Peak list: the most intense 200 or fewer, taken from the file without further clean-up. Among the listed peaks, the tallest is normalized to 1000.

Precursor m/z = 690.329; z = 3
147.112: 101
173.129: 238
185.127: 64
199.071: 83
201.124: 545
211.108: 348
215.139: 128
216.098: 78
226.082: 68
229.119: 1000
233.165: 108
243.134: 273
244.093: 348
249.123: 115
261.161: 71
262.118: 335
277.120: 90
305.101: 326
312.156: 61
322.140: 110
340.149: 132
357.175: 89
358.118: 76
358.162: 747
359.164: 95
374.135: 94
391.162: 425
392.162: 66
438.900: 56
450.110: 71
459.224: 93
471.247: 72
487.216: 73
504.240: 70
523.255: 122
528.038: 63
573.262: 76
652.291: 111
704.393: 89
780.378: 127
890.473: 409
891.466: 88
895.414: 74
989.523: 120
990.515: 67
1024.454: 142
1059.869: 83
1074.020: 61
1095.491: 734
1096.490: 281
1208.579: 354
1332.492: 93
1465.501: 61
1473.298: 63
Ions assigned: 147.112 -> y1 +K, 523.255 -> y4 +NFD, 652.291 -> y5 +E, 780.378 -> y6 +K, 895.414 -> y7 +D, 1024.454 -> y8 +E, 1095.491 -> y9 +A, 1208.579 -> y10 +I, 229.119 -> b2 +(fo)-SL, 358.162 -> b3 +E, 471.247 -> b4 +L, 211.108 -> b2-H2O, 340.149 -> b3-H2O, 201.124 -> a2, 185.127 -> internal IA, 215.139 -> internal LE-CO, 216.098 -> internal NE-CO, 226.082 -> internal NE-H2O, 233.165 -> internal LF-CO, 243.134 -> internal LE, 244.093 -> internal NE, 261.161 -> internal LF, 262.118 -> internal FN, 357.175 -> internal NEI, 391.162 -> internal FNE, 487.216 -> internal DKEN, 359.164 -> b3 iso1, 392.162 -> internal FNE iso1, 1096.490 -> y9 iso1
Putative peptide: (fo)-SLELFNEIAEDKENFDK (85%)
Cleavages seen: 11 of 16 | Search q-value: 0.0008 | From protein: Histidine kinase/HSP90-like ATPase domain-containing protein (SMACR_04445, A0A8S8ZWW4) | Location: 399-415 | Protein's organism: Sordaria macrospora | Precursor neutral mass: 2067.965 Da

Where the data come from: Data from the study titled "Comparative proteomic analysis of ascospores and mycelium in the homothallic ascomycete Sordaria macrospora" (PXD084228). Organism(s): Sordaria macrospora. Sample details: genotype: wild type; medium: SWG medium. Proteins were digested with trypsin. The fragmentation method was HCD, and the measurements were made on Q Exactive HF.